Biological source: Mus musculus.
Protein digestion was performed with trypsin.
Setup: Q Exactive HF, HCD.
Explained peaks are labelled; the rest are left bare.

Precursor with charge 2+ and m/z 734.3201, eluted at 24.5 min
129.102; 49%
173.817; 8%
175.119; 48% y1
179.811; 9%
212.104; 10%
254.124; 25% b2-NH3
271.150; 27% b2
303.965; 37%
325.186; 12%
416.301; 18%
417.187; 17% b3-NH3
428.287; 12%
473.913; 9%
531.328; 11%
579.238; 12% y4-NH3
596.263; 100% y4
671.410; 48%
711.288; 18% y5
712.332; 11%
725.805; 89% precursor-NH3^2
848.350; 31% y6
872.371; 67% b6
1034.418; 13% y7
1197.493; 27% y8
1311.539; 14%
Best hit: NRYWHDNC(cam)FR - secure
Calculated mass: 1466.6262 Da
Matched intensity: 66%
Taxon: Mus musculus
Order taken from the database: N1-R2, N7-F9